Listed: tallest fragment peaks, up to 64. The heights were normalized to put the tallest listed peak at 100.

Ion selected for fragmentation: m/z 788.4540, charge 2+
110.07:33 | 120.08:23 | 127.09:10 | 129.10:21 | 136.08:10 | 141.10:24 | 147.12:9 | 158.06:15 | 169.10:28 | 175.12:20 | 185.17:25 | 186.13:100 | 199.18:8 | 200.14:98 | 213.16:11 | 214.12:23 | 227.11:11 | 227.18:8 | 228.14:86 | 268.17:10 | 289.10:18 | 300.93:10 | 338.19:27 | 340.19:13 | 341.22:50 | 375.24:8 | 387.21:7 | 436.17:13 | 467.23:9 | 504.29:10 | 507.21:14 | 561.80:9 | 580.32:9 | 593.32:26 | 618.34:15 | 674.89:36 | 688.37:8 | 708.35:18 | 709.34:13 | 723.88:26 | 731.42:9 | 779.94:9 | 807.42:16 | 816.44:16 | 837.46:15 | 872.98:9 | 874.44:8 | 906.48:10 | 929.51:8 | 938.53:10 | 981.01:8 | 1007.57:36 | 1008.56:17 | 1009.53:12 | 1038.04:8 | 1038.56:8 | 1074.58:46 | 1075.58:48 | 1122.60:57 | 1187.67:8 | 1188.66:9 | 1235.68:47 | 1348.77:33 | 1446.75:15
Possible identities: {"NILLDGLEKLEYR": "99%"}
Matched intensity: 44%; Bond coverage: 10 of 12; Order not fixed by the main ion series: G6-L7, E8-K9
Assigned peaks:
200.14	a2
228.14	b2
1122.60	y9
341.22	b3
1235.68	y10
674.89	y11++
1007.57	y8
1348.77	y11
338.19	y2
175.12	y1
837.46	y6
618.34	y10++
136.08	imm(Y)
504.29	y8++
731.42	y12++
561.80	y9++
580.32	y4
779.94	precursor-NH3++
467.23	y3
199.18	int IL-CO
227.18	int IL

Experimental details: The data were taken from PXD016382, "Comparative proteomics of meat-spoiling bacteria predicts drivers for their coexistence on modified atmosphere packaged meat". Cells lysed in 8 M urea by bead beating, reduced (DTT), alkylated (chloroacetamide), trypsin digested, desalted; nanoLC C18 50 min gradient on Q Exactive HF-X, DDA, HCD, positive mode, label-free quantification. Sample details: material: bacterial cells; medium: meat simulation medium; time: exponential growth phase. Peptides were generated by digestion with trypsin. Measured on Q Exactive HF-X (HCD).